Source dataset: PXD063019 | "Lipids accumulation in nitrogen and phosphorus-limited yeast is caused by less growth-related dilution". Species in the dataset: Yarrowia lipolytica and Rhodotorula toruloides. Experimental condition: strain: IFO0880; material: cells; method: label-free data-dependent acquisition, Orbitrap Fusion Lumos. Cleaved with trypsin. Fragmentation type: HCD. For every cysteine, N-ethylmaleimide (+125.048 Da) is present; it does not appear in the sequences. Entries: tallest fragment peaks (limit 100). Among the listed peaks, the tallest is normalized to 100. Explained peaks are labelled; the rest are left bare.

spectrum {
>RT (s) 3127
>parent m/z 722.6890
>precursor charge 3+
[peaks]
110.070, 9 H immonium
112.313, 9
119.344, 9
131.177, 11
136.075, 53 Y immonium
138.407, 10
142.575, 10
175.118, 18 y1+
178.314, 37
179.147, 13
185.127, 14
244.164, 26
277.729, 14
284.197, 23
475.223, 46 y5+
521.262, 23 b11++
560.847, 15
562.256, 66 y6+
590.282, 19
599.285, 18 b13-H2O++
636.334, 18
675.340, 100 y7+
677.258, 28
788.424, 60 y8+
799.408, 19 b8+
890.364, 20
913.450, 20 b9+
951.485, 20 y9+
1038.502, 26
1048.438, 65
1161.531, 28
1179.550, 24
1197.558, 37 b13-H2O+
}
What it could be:
* GAVHTAVYNAGSSYILSGGADR (confidence 0.99)
Molecular formula: C93H144N28O32
Precursor error: -2.3 ppm
Intensity explained: 54%
Precursor neutral mass: 2165.045 Da
Order not shown by the fragments: G1-Y8, A10-G11, G18-D21